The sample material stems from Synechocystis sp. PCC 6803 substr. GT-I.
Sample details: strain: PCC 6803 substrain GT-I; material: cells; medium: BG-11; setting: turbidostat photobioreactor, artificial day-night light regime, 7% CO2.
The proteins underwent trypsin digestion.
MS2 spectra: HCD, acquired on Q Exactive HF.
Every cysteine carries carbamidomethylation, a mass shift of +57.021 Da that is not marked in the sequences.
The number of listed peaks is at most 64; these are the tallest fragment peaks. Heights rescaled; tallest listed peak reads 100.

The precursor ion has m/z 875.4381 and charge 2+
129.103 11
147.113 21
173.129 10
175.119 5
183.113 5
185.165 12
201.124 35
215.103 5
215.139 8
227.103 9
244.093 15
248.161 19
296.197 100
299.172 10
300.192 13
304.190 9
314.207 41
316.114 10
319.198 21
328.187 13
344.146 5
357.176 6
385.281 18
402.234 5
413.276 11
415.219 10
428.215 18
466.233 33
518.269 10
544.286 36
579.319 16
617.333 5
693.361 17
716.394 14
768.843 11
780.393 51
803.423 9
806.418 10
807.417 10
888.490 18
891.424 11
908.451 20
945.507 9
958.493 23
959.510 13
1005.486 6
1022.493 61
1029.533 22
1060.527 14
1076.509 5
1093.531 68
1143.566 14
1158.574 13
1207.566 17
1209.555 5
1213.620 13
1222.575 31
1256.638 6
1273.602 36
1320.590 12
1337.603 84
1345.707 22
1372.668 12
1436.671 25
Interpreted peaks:
  296.20 b3-H2O
  1337.60 y12
  1093.53 y10
  1022.49 y9
  780.39 y7
  314.21 b3
  1273.60 y12-CH4SO
  201.12 b2
  466.23 y4
  1222.58 y11
  1436.67 y13
  958.49 y9-CH4SO
  1029.53 y10-CH4SO
  319.20 y3
  147.11 y1
  908.45 y8
  248.16 y2
  385.28 a4
  693.36 y6
  579.32 y5
  716.39 y7-CH4SO
  300.19 internal SLV
  1158.57 y11-CH4SO
  328.19 internal LVD
  1372.67 y13-CH4SO
  891.42 y8-NH3
  129.10 y1-H2O
  413.28 b4
  173.13 a2
  316.11 internal DEA
  415.22 internal SLVD
  183.11 b2-H2O
  402.23 y4-CH4SO
  1076.51 y10-NH3
  344.15 internal VDE
  215.10 internal VD
Plausible peptides:
1. LSLVDEANQSNLM(ox)ATK (prob. 99%)
Mods: oxidation on M13; Molecular formula: C72H124N20O28S; Monoisotopic mass: 1748.8615 Da; Precursor mass error: +0.1 ppm; Matched intensity: 73%; Cleavages seen: 14 of 15; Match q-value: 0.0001; Neutral mass: 1748.862 Da; Order taken from the database: L1-S2